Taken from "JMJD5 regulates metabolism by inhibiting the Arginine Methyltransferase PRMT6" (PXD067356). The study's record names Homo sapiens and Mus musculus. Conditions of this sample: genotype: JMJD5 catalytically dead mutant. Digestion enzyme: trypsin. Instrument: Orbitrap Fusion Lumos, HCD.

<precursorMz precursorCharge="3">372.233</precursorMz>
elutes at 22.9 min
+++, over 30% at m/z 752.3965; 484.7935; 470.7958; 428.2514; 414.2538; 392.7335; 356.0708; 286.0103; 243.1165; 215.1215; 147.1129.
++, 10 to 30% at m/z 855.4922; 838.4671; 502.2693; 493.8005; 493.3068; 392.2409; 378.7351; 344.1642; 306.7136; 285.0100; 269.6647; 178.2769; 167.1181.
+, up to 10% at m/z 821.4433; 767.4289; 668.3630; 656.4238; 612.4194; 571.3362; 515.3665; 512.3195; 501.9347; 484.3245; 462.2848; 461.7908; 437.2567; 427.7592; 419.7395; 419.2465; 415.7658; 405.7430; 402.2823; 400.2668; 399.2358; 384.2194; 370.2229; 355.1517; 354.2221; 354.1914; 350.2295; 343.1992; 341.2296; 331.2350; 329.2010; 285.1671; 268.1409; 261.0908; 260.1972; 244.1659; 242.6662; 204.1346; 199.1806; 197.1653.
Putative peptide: QRPRFVALK [confident]
Theoretical neutral mass: 1113.6771 Da; Cleavages seen: 6 of 8; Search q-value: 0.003; Precursor neutral mass: 1113.677 Da
Interpreted peaks: 147.1129 y1 +K; 260.1972 y2 +L; 331.2350 y3 +A; 415.7658 y7^2+; 285.1671 b2 +QR; 269.6647 b4^2+ +PR; 343.1992 b5^2+ +F; 392.7335 b6^2+ +V; 855.4922 b7 +A; 428.2514 b7^2+; 484.7935 b8^2+ +L; 268.1409 b2-NH3; 668.3630 b5-NH3; 767.4289 b6-NH3; 384.2194 b6-NH3^2+; 838.4671 b7-NH3; 419.2465 b7-H2O^2+; 419.7395 b7-NH3^2+; 354.2221 a3; 571.3362 int PRFVA